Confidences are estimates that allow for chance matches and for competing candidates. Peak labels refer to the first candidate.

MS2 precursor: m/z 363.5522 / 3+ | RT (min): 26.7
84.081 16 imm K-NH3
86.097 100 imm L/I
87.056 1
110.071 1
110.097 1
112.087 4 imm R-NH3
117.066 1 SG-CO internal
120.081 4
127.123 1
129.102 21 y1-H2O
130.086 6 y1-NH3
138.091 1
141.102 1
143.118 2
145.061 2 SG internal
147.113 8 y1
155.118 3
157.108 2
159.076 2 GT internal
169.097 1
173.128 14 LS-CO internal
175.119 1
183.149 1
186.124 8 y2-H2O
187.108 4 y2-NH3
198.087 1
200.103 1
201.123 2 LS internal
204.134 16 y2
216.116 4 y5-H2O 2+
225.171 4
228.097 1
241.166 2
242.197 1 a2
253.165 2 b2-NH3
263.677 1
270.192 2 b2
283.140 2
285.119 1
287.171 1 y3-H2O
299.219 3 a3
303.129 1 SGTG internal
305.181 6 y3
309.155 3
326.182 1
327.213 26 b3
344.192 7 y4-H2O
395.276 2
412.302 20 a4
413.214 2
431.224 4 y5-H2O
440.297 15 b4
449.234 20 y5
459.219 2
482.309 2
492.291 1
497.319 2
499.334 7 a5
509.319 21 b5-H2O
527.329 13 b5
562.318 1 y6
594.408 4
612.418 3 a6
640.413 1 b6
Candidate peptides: {"RLGLSLSGTGK": 0.50, "RLGISLSGTGK": 0.50}
Leucine and isoleucine cannot be told apart here.

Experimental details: Sample species: Priestia megaterium NBRC 15308 = ATCC 14581. The study examines the expression of two isoleucyl-tRNA synthetase genes (ileS1, constitutive; ileS2, stress-induced and conferring mupirocin resistance) in Priestia megaterium. Cells were grown under control conditions and with mupirocin, and their proteomes were analysed. Experimental condition: strain: NBRC 15308 (ATCC 14581). Protein cleavage by trypsin. The measurements were made on Q Exactive.